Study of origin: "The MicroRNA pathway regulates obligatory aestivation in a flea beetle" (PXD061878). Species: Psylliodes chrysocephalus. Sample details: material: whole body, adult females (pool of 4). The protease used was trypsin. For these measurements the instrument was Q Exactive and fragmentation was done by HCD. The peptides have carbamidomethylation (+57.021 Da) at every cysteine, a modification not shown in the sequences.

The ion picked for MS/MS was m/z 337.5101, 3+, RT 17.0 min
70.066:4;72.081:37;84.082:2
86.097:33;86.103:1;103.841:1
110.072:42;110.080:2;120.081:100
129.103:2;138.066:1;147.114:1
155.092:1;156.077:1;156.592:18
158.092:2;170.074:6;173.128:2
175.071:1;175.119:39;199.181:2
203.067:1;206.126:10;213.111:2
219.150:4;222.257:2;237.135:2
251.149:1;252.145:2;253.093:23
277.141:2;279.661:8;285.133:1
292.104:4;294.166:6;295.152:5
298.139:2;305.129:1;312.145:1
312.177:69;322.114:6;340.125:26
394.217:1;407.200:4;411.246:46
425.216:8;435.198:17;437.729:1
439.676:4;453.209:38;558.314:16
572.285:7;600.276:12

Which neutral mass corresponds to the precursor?
1009.508 Da. Working: subtract the proton mass 1.00728 from the m/z, then multiply by 3.

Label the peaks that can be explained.
ion	m/z
y1 +R	175.12
y2 +H	312.18
y2^2	156.59
y3 +V	411.25
y3^2	206.13
y4 +F	558.31
y4^2	279.66
b2 +HD	253.09
b3 +S	340.13
b4 +L	453.21
b5 +F	600.28
y1-NH3	158.09
y2-H2O	294.17
y2-NH3	295.15
y3-NH3	394.22
b3-H2O	322.11
b4-H2O	435.20
a4	425.22
a5	572.29
internal DS-CO	175.07
internal DS	203.07
internal VH	237.14
Imm-V	72.08
Imm-L/I	86.10
Imm-H	110.07
Imm-F	120.08

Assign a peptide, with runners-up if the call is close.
{"HDSLFVHR": "99%"}

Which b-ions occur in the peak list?
b2, b3, b4 and b5.

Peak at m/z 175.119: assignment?
m/z 175.119 = y1; the last residue (R), charge 1+.

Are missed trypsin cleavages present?
Count: 0.